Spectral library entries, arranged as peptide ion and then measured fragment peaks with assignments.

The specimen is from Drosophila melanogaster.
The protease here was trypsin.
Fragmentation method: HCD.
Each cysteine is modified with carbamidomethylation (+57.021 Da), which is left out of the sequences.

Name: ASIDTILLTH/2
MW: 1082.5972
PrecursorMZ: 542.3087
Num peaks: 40
110.072 33 immonium H
120.082 23
129.103 35
131.082 36 a2
136.076 16
147.113 13
156.077 100 y1
159.077 40 b2
173.129 44 SI-CO internal
183.114 15 SI-H2O internal
187.145 40 TI-CO internal
197.166 20
201.124 42 SI internal
209.351 27
209.358 41
209.370 61
215.140 19 TI internal
226.156 14
227.176 15 IL internal
229.119 31 ID internal
239.115 22 y2-H2O
242.151 15
244.167 37 a3
254.151 33 b3-H2O
257.125 95 y2
303.406 22
312.157 33 IDT-H2O internal
316.152 14 SID internal
328.224 22 TIL internal
330.167 35 IDT internal
340.188 17
370.210 48 y3
443.251 34 IDTI internal
483.295 57 y4
596.380 27 y5
697.427 39 y6
699.396 21
794.442 28 y7-H2O
812.455 74 y7
925.536 15 y8
Chance of being right: 0.99

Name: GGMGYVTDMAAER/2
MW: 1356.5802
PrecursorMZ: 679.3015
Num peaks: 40
104.054 49 immonium M
110.072 7
120.082 14
129.103 18
136.076 30 immonium Y
157.134 12
173.129 15 VT-CO internal
175.120 17 y1
185.129 20
185.166 8
193.098 9 GY-CO internal
201.124 12 VT internal
221.093 10 GY internal
227.115 7
233.093 9
235.109 8
259.109 6
303.113 17 b4
303.400 27
351.139 7
357.160 7
364.134 8
375.200 7 y3
378.167 15
390.179 18
421.154 11
438.182 23 a5
446.238 8 y4
466.178 11 b5
531.275 8
577.279 41 y5
673.865 6
692.307 27 y6
793.354 100 y7
799.460 8
892.423 91 y8
964.491 9
1055.487 30 y9
1061.542 30
1112.507 36 y10
Chance of being right: 0.99

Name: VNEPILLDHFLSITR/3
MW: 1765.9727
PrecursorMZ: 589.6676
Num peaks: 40
120.082 21 immonium F
129.103 5
130.051 15
136.076 13
147.077 26
150.743 6
159.092 8
169.098 12
175.120 7 y1
183.150 16
186.124 10 a2
197.093 12 b2-NH3
209.419 6
209.429 11
209.436 42
209.448 100
211.145 13
214.119 26 b2
226.084 8
260.162 6
280.113 8
303.388 18
303.410 23
322.178 6
324.230 8 PIL internal
326.135 8 b3-NH3
343.163 11 b3
437.253 6 y7²⁺
583.565 6
607.852 7 y10²⁺
713.421 9
736.439 14 y6
777.403 8
873.495 20 y7
939.170 6
988.522 22 y8
1101.609 19 y9
1170.160 6
1215.697 7
1619.166 7
Chance of being right: 0.99